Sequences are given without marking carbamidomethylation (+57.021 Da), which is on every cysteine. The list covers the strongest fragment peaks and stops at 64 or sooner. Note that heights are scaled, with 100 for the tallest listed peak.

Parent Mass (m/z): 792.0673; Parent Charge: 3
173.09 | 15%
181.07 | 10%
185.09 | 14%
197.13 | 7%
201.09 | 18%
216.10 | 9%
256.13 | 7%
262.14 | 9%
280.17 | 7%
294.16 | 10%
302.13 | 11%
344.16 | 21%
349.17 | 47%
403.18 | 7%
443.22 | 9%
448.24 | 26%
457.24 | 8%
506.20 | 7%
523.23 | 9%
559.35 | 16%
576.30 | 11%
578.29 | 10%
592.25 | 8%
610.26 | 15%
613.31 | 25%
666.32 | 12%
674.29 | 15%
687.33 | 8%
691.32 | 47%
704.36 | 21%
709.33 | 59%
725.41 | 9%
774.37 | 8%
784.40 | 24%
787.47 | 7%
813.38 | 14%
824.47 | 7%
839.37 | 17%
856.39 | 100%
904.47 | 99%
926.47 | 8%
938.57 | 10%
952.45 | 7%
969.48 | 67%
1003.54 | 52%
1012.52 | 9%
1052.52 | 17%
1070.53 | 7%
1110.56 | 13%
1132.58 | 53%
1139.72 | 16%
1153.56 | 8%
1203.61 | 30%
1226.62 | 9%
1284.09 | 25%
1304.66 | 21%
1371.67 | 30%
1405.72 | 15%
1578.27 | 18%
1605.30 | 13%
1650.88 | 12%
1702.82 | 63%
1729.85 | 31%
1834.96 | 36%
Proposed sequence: (carb)-HINDSVFLTTAEVISQQVSDK
Certainty: 0.85
PTMs: carbamylation on the N-terminus
Elemental formula: C102H164N28O37
Calculated monoisotopic mass: 2373.1812 Da
Precursor mass error: -0.5 ppm
Intensity explained: 71%
Bond coverage: 17 of 20
Protein: NADP-dependent malic enzyme (Me1, P13697)
Location: 472-492
Taxon: Rattus norvegicus
Fragment ions:
173.09	int(TA)
181.07	b1
201.09	int(AE)
216.10	int(SQ)
262.14	y2
294.16	b2
302.13	int(DSV)
344.16	int(SQQ)
349.17	y3
403.18	int(TTAE)
443.22	int(SQQV)
448.24	y4
457.24	int(ISQQ)
506.20	b4-NH3
523.23	b4
576.30	y5
592.25	b5-H2O
610.26	b5
687.33	y6-NH3
691.32	b6-H2O
704.36	y6
709.33	b6
774.37	y7-NH3
839.37	b7-NH3
856.39	b7
904.47	y8
926.47	y17 2+
952.45	b8-NH3
969.48	b8
1003.54	y9
1052.52	b9-H2O
1070.53	b9
1132.58	y10
1153.56	b10-H2O
1203.61	y11
1304.66	y12
1371.67	b12
1405.72	y13
1834.96	y17-NH3

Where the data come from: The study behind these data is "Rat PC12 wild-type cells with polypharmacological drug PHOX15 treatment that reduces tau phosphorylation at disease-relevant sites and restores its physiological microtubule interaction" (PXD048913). Taxon: Rattus norvegicus. Proteins were proteolysed with trypsin. Mass spectrometer: Q Exactive.